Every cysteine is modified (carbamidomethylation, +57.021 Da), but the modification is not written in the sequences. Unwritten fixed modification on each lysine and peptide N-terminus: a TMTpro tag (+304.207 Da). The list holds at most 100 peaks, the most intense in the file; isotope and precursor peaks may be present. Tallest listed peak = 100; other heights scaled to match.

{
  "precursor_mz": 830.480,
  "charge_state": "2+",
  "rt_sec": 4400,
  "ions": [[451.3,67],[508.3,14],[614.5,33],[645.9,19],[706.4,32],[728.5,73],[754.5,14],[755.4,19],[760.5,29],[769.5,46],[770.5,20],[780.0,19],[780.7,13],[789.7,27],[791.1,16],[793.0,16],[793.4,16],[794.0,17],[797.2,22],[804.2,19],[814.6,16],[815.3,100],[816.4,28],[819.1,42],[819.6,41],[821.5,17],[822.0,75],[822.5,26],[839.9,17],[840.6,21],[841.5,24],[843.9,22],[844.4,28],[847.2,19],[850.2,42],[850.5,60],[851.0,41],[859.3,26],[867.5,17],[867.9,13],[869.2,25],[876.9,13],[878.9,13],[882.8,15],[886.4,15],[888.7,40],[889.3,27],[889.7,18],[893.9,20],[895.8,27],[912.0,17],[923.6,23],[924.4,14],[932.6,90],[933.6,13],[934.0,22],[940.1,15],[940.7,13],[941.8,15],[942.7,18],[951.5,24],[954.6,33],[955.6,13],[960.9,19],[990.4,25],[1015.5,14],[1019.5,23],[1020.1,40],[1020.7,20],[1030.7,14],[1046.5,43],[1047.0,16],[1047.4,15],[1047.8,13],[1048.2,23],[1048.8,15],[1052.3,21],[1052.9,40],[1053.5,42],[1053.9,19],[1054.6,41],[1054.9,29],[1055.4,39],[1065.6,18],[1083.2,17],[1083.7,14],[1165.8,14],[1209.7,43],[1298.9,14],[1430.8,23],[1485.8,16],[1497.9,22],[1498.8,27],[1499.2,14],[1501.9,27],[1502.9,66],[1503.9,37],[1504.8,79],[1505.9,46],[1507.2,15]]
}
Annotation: {"451.3": "y1", "614.5": "y2", "728.5": "y3", "841.5": "y4", "954.6": "y5", "1083.7": "y6", "1298.9": "y8", "706.4": "b4", "819.6": "b5", "932.6": "b6", "1046.5": "b7", "1209.7": "b8", "821.5": "prec-H2O 2+", "933.6": "b6 13C", "955.6": "y5 13C"}
Call: GSQELLNYK
Estimated probability: 99%
Formula: C62[13C]14H124N14[15N]4O22 | Calculated mass: 1658.9489 Da | Share of listed intensity explained: 20% | Backbone bonds with an ion: 7 of 8 | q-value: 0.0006 | Precursor neutral mass: 1658.945 Da

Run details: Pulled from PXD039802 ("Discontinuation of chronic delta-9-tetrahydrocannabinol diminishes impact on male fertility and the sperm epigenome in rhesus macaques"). The sample originates from Macaca mulatta. Seminal fluid proteins digested on S-Trap micro with trypsin, labelled with TMTpro 18-plex in two plexes with pooled references; 2D reversed-phase fractionation (20 fractions), 140-min LC, Orbitrap Fusion SPS-MS3. Experimental condition: run type: fraction series; material: seminal fluid; mixed conditions: pre-THC, moderate THC, heavy THC and post-discontinuation samples plus pooled reference. For digestion, trypsin was used. Spectra were acquired on Orbitrap Fusion. Expect fragment mass errors of up to 0.5 m/z.